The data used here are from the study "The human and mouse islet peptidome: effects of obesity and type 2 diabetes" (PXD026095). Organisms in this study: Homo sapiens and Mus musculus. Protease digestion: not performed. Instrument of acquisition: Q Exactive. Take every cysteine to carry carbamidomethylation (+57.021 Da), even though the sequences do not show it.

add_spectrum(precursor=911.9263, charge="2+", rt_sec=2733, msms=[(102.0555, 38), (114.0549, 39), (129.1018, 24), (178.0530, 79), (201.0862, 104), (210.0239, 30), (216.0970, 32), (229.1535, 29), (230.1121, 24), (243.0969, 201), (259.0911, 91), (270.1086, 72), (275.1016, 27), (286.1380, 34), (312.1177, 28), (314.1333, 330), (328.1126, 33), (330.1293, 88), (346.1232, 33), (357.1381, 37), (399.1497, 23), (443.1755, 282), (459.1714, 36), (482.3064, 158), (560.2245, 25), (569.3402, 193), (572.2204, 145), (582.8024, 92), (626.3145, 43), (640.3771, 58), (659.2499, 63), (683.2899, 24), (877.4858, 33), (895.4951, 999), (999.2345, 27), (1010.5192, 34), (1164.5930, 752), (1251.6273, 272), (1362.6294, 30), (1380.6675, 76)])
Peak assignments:
- y(2)+, 229.1535
- y(4)+, 482.3064
- y(5)+, 569.3402
- y(6)+, 640.3771
- y(9)+, 895.4951
- y(10)+, 1010.5192
- y(12)+, 1164.5930
- y(12)++, 582.8024
- y(13)+, 1251.6273
- y(13)++, 626.3145
- y(14)+, 1380.6675
- b(1)+, 114.0549
- b(2)+, 243.0969
- b(3)+, 314.1333
- b(4)+, 443.1755
- b(5)+, 572.2204
- b(6)+, 659.2499
- y(9)-H2O+, 877.4858
- a(3)+, 286.1380
- internal-EA, 201.0862
- internal-GTA, 230.1121
- internal-EE, 259.0911
- internal-PGD, 270.1086
- internal-EAE-H2O, 312.1177
- internal-EES-H2O, 328.1126
- internal-EAE, 330.1293
- internal-EES, 346.1232
- internal-SPGD, 357.1381
- internal-EAEE, 459.1714
- Imm-E, 102.0555
Candidate peptides: {"(ac)-AEAEESPGDPGTASPRPL": 0.99}
Mods: acetylation on the N-terminus | Molecular formula: C76H119N21O31 | Theoretical neutral mass: 1821.8381 Da | Share of listed intensity explained: 93% | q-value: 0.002 | Organism: Homo sapiens | Measured neutral mass: 1821.838 Da | Order not fixed by the main ion series: P7-G8, P10-T12, P15-R16, P17-L18